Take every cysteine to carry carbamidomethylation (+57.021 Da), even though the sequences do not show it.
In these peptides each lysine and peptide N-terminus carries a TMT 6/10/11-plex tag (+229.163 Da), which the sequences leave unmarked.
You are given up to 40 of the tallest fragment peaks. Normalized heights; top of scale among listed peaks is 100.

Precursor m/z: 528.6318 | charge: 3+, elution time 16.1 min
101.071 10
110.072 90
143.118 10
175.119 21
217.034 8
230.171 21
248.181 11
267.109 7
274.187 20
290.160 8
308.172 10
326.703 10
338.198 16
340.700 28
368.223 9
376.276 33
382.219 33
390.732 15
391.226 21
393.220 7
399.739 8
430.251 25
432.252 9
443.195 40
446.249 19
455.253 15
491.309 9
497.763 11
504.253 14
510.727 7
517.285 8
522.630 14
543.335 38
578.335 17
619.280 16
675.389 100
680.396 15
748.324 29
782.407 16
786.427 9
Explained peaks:
m/z 376.276: y1 +K
m/z 491.309: y2 +D
m/z 578.335: y3 +S
m/z 675.389: y4 +P
m/z 338.198: y4++
m/z 430.251: b2 +AE
m/z 543.335: b3 +I
m/z 680.396: b4 +H
m/z 340.700: b4++
m/z 391.226: b5++ +T
m/z 455.253: b6++ +Q
m/z 786.427: y5-NH3
m/z 393.220: y5-H2O++
m/z 382.219: b5-H2O++
m/z 446.249: b6-H2O++
m/z 522.630: precursor-H2O+++
m/z 101.071: immonium Q
m/z 110.072: immonium H
m/z 230.171: whole tag
Plausible peptides:
- AEIHTQPSDK: 0.99
PTMs: only the fixed ones | Share of listed intensity explained: 64% | Backbone bonds with an ion: 8 of 9 | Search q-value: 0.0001 | From protein: Integrin subunit alpha 6 (Itga6, G3V667) | Location: 1096-1105 | Residues whose order the peaks leave open: A1-E2

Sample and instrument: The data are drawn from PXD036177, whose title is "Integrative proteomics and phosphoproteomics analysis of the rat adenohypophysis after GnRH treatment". Sample from Rattus norvegicus. Sample conditions: material: adenohypophysis; multiplexed conditions: negative control and GnRH (gonadorelin) treated. Proteolysis: trypsin. Setup: Q Exactive HF, HCD.